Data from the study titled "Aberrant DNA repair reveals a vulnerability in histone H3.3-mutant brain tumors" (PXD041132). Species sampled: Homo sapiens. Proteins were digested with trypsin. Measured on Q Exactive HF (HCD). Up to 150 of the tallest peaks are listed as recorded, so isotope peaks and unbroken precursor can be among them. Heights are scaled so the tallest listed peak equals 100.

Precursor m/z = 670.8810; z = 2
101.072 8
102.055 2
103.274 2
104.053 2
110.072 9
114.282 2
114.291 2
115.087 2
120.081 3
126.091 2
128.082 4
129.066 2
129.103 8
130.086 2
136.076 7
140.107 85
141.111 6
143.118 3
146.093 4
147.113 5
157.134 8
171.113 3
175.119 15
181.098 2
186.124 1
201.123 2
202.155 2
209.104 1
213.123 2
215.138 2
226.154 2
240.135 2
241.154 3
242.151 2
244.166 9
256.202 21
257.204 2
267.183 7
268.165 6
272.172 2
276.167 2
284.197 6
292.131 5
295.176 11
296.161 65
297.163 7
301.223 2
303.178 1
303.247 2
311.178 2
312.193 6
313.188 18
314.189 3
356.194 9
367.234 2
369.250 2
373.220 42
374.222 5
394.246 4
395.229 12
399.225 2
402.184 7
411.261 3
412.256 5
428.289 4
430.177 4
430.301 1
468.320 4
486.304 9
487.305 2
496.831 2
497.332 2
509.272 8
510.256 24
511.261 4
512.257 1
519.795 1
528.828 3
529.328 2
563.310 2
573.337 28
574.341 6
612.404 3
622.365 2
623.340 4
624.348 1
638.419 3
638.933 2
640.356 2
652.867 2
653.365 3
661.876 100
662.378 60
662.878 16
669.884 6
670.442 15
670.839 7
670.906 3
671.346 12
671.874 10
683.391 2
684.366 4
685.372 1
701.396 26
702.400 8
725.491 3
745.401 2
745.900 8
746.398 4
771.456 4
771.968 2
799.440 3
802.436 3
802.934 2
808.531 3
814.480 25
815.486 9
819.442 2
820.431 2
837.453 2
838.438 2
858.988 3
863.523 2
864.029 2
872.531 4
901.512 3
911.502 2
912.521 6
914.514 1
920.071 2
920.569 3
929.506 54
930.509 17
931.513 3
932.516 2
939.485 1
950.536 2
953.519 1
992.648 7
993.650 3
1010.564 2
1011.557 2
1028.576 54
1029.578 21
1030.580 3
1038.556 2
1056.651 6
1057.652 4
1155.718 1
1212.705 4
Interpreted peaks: 175.12 y1, 276.17 y2, 373.22 y3, 486.30 y4, 573.34 y5, 701.40 y6, 814.48 y7, 929.51 y8, 1028.58 y9, 1212.71 y10, 313.19 b2, 412.26 b3, 356.19 y3-NH3, 683.39 y6-H2O, 684.37 y6-NH3, 911.50 y8-H2O, 1010.56 y9-H2O, 1011.56 y9-NH3, 295.18 b2-H2O, 296.16 b2-NH3, 394.25 b3-H2O, 395.23 b3-NH3, 509.27 b4-H2O, 510.26 b4-NH3, 623.34 b5-NH3, 837.45 b7-H2O, 838.44 b7-NH3, 950.54 b8-H2O, 101.07 a1, 661.88 precursor-H2O(2+), 201.12 internal SL, 242.15 internal LQ, 256.20 internal K[+56.0262]V-CO, 284.20 internal K[+56.0262]V, 312.19 internal LPT, 399.23 internal K[+56.0262]VD, 257.20 internal K[+56.0262]V-CO isotope, 297.16 b2-NH3 isotope, 314.19 b2 isotope, 374.22 y3 isotope, 487.31 y4 isotope, 511.26 b4-NH3 isotope, 574.34 y5 isotope, 624.35 b5-NH3 isotope, 662.38 precursor-H2O(2+) isotope, 662.88 precursor-H2O(2+) 2nd isotope, 685.37 y6-NH3 isotope, 702.40 y6 isotope, 815.49 y7 isotope, 930.51 y8 isotope, 931.51 y8 2nd isotope, 932.52 y8 3rd isotope, 1029.58 y9 isotope, 1030.58 y9 2nd isotope
Top hit: QK[+56.0262]VDLQSLPTR
Posterior probability: 90%
PTMs: propionylation on K2
Chemical formula: C58H101N17O19
Calculated monoisotopic mass: 1339.7460 Da
Error: +1.1 ppm
Matched intensity: 65%
Bonds covered: 10 of 10
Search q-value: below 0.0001
From protein: Protein dpy-30 homolog (DPY30, Q9C005)
Order not fixed by the main ion series: none